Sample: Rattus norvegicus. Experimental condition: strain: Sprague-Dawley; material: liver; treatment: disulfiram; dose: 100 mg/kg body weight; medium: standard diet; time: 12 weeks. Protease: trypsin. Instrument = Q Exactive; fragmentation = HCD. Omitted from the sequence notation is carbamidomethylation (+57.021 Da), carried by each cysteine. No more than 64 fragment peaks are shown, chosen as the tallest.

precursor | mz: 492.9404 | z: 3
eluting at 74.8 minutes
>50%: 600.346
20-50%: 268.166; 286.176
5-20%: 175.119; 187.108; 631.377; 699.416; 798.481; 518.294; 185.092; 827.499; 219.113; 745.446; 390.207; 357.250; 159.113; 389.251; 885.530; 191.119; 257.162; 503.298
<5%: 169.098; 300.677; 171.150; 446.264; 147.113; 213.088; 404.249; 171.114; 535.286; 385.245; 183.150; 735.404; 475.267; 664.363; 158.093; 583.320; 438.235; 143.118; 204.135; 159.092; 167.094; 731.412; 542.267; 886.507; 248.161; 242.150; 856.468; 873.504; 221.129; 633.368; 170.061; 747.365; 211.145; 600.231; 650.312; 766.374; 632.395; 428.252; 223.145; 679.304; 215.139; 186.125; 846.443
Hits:
#1 DPPPKDPVIETIR - 99%
Mods: none; Mass error: +0.7 ppm; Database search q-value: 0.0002; Order not shown by the fragments: D1-P2, P3-K5, T11-I12
Annotation: y(1) 175.119, y(3) 389.251, y(4) 518.294, y(5) 631.377, y(7) 827.499, b(2) 213.088, b(5) 535.286, b(6) 650.312, b(7) 747.365, b(8) 846.443, y(1)-NH3 158.093, y(3)-H2O++ 186.125, a(2) 185.092
Another precursor seems to contribute: VSVVPLGTGR [z=2] - b(2) 187.108, b(3) 286.176, b(4) 385.245, y(4) 390.207, y(5) 503.298, y(6) 600.346, y(7) 699.416, y(8) 798.481